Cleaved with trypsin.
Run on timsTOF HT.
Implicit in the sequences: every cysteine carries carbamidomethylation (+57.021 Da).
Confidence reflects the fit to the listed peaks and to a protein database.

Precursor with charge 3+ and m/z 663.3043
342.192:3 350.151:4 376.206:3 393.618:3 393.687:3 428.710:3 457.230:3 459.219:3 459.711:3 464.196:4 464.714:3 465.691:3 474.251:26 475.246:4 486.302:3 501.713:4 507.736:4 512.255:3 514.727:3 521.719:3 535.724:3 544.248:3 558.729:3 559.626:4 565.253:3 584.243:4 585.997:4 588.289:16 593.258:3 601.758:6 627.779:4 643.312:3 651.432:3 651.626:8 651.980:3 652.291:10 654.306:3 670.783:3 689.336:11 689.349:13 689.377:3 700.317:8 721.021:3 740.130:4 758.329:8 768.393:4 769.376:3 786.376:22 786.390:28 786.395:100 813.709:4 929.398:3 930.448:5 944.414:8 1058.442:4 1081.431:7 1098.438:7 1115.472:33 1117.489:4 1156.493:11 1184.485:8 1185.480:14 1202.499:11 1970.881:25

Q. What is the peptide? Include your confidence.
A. NIFHMDWNGSPTNPAMR [99%]

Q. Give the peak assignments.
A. {"1115.472": "b9", "786.390": "y7", "474.251": "y4", "588.289": "y5", "1185.480": "b10-NH3", "689.336": "y6", "1202.499": "b10", "1184.485": "b10-H2O", "944.414": "b7", "758.329": "b6", "1098.438": "b9-NH3", "601.758": "b10++", "930.448": "y9", "768.393": "y7-H2O", "464.196": "b7-NH3++", "1058.442": "b8", "643.312": "b5", "457.230": "y4-NH3", "428.710": "y8-NH3++", "769.376": "y7-NH3", "512.255": "b4"}

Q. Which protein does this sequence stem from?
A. Cytochrome C (D1632_01020, A0A3M7LET0), residues 228 to 244; number of other genes with the same peptide: 1.

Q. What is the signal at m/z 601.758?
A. Assignment for m/z 601.758: b10++, i.e. the first 10 residues (NIFHMDWNGS), charge 2+.

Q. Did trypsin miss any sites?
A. No, none.